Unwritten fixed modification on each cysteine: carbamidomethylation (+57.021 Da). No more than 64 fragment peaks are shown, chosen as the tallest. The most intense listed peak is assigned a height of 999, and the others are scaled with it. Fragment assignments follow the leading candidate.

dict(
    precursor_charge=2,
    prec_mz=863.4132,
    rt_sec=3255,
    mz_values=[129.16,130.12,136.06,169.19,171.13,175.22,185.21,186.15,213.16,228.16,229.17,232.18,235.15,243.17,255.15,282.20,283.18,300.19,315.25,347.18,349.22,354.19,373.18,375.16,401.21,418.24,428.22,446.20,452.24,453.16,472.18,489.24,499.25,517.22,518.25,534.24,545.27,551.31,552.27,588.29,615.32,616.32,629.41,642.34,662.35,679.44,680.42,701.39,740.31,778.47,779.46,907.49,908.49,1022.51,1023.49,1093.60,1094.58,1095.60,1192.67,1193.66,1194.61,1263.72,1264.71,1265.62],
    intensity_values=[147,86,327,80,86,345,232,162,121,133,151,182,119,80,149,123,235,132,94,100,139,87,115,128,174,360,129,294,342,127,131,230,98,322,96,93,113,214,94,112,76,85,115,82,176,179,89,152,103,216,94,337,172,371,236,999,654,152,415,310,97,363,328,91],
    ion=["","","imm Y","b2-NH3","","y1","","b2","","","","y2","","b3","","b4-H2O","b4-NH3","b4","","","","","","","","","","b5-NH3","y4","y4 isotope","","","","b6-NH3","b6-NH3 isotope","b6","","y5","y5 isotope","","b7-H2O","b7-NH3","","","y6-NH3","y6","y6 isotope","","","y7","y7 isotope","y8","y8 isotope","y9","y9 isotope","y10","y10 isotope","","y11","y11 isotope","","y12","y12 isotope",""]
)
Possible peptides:
1. ANGGYAVADEVQVGYGR (99%)
Modified residues: none
Formula: C74H112N22O26
Theoretical neutral mass: 1724.8118 Da
Precursor mass error: +0.0 ppm
Bonds covered: 14 of 16
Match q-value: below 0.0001
Organism: Mycolicibacterium smegmatis
Order not fixed by the main ion series: A1-N2, G14-Y15

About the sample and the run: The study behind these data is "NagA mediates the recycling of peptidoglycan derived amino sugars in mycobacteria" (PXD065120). Source organism: Mycolicibacterium smegmatis. The sample: material: whole cells; medium: Middlebrook 7H9; time: mid-exponential phase (OD600 0.8); genotype: wild type. Proteins were digested with trypsin. Data were collected on Orbitrap Fusion. Fragment masses are of low resolution, good to about 0.5 m/z.